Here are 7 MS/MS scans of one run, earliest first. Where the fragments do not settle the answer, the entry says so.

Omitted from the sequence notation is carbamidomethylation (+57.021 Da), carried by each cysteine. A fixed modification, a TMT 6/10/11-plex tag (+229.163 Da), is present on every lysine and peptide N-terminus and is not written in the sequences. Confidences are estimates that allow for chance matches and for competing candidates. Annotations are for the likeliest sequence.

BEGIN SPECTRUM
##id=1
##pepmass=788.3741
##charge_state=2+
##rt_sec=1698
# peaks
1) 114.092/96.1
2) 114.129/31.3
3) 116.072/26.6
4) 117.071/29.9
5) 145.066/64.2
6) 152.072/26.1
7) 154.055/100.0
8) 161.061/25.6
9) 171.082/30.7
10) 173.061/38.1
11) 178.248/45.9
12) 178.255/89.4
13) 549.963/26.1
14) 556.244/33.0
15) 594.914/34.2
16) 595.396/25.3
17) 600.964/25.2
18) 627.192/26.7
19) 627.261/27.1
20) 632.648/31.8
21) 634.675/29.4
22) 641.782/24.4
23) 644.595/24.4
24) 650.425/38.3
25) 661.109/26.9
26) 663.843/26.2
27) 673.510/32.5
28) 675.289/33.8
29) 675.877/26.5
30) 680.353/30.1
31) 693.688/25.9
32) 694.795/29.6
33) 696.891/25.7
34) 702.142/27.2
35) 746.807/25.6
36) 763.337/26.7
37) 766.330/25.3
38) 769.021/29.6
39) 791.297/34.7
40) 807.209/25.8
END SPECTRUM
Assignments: no ion series assigned
ID: unassigned

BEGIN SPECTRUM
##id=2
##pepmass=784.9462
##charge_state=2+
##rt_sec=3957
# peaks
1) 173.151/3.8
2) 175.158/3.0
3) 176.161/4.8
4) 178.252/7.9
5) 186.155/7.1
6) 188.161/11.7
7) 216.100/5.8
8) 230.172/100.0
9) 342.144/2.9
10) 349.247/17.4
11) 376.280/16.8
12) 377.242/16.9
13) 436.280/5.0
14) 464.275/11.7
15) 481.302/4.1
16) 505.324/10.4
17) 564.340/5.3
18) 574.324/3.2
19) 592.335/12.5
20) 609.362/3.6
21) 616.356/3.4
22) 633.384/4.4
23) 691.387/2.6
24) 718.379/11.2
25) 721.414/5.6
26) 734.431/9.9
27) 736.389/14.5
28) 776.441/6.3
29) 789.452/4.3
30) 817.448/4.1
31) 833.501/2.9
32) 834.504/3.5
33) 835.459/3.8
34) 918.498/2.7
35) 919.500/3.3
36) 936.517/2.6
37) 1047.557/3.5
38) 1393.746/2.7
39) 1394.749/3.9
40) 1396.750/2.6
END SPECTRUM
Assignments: no ion series assigned
ID: unidentified

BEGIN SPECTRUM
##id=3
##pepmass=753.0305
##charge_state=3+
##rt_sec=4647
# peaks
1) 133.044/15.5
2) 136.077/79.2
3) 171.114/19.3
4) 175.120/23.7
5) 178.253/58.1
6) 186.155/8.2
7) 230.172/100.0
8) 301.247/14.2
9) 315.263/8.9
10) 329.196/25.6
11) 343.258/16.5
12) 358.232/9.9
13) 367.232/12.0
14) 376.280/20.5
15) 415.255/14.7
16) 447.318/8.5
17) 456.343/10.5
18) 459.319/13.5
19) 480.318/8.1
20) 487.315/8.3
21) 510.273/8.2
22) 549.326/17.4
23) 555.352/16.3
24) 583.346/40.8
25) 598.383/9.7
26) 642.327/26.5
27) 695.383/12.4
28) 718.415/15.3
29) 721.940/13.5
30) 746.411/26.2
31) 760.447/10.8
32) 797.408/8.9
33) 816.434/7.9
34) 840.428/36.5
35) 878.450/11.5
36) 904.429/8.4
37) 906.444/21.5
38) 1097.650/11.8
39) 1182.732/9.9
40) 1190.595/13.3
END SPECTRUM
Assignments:
230.17	whole tag
136.08	imm(Y)
583.35	b4
840.43	y8-CH4SO
642.33	y6-CH4SO
746.41	b5
329.20	y3-CH4SO
175.12	y1
906.44	b6
555.35	a4
133.04	imm(C(cam))
718.42	a5
415.26	b2
1190.60	b10
878.45	a6
358.23	b1
904.43	y8
ID: QGPAYCLGGGYPTPTDAM[Oxidation]R
Conf.: probable
Not ruled out: n/a
Error: +8.4 ppm
Matched intensity: 60%
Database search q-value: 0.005

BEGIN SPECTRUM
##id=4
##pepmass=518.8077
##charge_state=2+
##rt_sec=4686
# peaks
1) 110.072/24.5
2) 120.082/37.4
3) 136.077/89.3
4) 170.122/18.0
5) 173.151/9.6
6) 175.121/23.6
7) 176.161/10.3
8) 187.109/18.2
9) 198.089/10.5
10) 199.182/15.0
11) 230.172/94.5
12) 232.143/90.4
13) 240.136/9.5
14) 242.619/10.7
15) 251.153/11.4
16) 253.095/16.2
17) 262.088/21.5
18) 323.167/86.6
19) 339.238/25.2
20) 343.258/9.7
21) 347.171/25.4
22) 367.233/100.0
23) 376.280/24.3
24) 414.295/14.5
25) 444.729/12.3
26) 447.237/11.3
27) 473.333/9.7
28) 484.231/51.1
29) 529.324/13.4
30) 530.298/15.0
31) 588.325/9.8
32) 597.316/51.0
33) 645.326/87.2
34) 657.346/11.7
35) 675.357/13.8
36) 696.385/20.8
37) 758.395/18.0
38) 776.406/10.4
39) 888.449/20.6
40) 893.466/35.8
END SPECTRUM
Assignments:
230.17	whole tag
232.14	y2
136.08	imm(Y)
175.12	y1
414.30	b2
529.32	b3
343.26	b1
ID: LADLYGR
Conf.: possible
Not ruled out: n/a

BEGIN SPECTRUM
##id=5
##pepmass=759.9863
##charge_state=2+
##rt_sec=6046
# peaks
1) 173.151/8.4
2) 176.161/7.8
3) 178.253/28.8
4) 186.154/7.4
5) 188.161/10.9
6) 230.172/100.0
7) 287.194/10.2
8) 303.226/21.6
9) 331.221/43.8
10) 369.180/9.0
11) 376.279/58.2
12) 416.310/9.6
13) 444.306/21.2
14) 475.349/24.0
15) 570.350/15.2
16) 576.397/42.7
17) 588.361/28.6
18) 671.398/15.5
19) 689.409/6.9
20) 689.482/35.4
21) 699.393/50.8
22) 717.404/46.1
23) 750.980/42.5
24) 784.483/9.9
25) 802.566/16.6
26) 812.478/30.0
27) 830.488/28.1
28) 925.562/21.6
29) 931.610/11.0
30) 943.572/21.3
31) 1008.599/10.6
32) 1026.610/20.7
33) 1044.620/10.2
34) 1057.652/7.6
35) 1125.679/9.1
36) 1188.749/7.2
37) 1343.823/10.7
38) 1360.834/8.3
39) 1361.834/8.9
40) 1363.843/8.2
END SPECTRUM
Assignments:
230.17	whole tag
376.28	y1
699.39	b5-H2O
717.40	b5
331.22	b1
576.40	y3
750.98	precursor-H2O^2+
689.48	y4
812.48	b6-H2O
830.49	b6
303.23	a1
925.56	b7-H2O
943.57	b7
444.31	b2
802.57	y5
416.31	a2
1125.68	b9-H2O
1057.65	y8-H2O
1188.75	y9
689.41	a5
ID: TIGESILVTK
Conf.: possible
Not ruled out: TIGSEIVLTK (unlikely); TIGESIVLTK (unlikely)

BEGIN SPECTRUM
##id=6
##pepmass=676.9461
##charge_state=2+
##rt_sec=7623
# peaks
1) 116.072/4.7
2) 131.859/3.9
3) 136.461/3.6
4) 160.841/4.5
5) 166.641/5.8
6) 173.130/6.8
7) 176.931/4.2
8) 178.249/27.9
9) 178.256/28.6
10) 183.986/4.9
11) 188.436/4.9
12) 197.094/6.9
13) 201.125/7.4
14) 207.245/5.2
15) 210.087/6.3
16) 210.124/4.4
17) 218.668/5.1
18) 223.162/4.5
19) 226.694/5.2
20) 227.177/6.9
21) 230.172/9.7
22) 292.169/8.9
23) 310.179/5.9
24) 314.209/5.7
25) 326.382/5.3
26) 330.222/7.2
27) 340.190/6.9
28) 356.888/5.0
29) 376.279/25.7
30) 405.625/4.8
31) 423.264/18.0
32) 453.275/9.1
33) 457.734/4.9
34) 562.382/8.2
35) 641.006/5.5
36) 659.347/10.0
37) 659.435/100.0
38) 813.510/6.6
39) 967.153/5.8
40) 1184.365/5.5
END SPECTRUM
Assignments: no ion series assigned
ID: no reliable match

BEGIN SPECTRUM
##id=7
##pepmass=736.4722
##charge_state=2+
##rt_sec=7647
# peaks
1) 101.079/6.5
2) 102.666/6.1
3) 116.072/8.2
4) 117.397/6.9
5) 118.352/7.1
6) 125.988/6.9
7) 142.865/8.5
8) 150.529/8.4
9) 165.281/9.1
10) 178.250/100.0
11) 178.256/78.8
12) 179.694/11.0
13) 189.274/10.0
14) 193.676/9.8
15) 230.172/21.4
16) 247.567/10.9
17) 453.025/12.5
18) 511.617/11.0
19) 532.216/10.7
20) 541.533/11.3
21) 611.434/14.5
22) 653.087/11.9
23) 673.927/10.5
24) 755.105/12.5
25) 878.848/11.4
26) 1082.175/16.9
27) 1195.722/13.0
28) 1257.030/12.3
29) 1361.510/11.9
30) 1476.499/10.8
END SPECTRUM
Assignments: no ion series assigned
ID: not identified

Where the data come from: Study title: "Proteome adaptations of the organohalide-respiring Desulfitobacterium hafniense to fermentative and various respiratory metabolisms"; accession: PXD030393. The specimen is from Desulfitobacterium hafniense DCB-2. Recorded for this sample: strain: DCB-2; material: cells; extract: OFF-Gel peptide fraction; fraction: 07. Peptides were generated by digestion with trypsin. The measurements used Orbitrap Fusion Lumos as the mass spectrometer and HCD for fragmentation.